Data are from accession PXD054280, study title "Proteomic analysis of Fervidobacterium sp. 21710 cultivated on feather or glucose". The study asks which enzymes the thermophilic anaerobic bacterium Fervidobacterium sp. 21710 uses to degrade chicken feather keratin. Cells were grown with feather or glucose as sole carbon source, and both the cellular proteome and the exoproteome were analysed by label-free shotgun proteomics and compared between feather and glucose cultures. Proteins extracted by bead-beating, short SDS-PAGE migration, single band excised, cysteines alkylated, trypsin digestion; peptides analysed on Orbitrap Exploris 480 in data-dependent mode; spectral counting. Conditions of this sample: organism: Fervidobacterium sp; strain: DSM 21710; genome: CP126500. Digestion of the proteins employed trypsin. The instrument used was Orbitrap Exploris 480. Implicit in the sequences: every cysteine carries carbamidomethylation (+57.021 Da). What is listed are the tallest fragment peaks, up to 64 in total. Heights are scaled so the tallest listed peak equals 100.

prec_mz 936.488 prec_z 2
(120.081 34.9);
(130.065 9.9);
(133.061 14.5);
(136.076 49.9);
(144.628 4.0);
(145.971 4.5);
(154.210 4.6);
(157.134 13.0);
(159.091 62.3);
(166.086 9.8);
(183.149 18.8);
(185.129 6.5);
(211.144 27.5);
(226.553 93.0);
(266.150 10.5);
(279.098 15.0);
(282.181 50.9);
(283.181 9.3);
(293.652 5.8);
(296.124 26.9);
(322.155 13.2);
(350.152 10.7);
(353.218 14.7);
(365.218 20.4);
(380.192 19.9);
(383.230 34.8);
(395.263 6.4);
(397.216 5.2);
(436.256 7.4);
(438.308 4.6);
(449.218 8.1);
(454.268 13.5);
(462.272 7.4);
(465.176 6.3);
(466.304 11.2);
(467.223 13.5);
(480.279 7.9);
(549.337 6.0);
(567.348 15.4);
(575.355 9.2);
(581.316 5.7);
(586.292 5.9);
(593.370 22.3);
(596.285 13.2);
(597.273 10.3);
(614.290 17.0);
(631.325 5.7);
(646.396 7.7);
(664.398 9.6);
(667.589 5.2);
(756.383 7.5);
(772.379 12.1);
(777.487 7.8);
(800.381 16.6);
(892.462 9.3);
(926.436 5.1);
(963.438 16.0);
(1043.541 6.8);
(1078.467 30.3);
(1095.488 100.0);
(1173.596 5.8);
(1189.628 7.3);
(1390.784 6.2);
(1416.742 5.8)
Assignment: AIPLATPVPPANTFWYN
Estimated confidence: near certain
Chemical formula: C91H130N20O23
Bond coverage: 9 of 16
Observed mass: 1870.961 Da
Matched peaks: 159.09 = imm(W), 282.18 = b3, 136.08 = imm(Y), 120.08 = imm(F), 383.23 = int PLAT, 296.12 = y2, 365.22 = int VPPA, 380.19 = int PPAN, 567.35 = b6, 279.10 = y2-NH3, 133.06 = y1, 157.13 = a2, 466.30 = b5, 266.15 = int PPA, 664.40 = b7, 480.28 = int PLATP, 646.40 = b7-H2O, 462.27 = int PVPPA, 185.13 = b2, 395.26 = b4, 465.18 = y3-NH3, 1390.78 = b14, 549.34 = b6-H2O, 438.31 = a5